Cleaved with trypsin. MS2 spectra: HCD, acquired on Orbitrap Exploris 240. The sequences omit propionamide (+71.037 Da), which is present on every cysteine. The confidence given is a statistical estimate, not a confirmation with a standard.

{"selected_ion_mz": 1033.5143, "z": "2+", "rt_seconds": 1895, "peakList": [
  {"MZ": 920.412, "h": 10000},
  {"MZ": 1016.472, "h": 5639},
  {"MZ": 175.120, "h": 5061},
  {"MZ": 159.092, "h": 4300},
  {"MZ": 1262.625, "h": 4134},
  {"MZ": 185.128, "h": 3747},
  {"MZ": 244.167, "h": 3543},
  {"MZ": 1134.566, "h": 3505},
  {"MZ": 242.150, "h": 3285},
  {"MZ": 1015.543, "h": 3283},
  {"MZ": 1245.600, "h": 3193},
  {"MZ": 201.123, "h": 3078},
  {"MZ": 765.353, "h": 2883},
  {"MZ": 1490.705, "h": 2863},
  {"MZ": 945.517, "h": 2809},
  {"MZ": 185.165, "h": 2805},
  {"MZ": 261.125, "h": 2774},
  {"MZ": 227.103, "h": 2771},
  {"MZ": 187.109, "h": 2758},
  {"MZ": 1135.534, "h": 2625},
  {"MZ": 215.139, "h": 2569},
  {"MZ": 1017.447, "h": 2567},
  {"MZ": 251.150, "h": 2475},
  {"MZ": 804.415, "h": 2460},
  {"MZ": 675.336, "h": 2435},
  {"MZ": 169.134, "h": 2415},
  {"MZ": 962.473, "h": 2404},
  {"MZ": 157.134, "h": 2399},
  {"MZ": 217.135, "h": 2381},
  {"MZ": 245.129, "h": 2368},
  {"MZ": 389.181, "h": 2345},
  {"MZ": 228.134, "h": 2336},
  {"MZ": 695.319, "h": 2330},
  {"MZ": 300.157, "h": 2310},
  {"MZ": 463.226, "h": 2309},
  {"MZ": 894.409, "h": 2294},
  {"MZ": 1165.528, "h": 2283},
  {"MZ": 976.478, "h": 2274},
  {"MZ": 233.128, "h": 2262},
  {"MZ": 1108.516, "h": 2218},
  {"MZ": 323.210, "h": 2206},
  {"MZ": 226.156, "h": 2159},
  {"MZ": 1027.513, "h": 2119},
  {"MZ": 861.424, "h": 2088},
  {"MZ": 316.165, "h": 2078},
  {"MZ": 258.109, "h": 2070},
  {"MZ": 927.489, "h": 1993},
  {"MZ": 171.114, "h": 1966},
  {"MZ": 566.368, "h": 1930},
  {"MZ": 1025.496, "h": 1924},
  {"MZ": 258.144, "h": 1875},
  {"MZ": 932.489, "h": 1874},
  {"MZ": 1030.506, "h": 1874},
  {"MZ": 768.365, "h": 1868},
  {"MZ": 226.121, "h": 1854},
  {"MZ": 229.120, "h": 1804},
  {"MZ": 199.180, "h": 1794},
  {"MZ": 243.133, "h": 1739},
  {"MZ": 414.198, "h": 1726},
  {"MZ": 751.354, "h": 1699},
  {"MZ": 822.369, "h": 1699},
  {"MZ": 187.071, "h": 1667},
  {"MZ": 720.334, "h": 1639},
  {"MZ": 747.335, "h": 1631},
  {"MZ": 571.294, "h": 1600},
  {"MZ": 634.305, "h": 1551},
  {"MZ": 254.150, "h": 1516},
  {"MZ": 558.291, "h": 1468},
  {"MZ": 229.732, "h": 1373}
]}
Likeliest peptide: FPFALEVQTLPQTCEGSK - probable
Modifications: only the fixed ones
Formula: C93H144N22O29S
Share of listed intensity explained: 27%
Cleavages seen: 6 of 17
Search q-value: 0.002
Order taken from the database: F1-P2, F3-A4, E6-V7, T9-L10, P11-K18
Assigned peaks: 217.14 [a_2]; 245.13 [b_2]; 316.17 [internal-PFA]; 463.23 [b_4]; 558.29 [internal-PFALE]; 804.42 [b_7]; 920.41 [y_8]; 932.49 [b_8]; 1015.54 [b_9-H2O]; 1016.47 [y_9-NH3]; 1134.57 [y_10]; 1245.60 [y_11-NH3]; 1262.63 [y_11]; 1490.71 [y_13]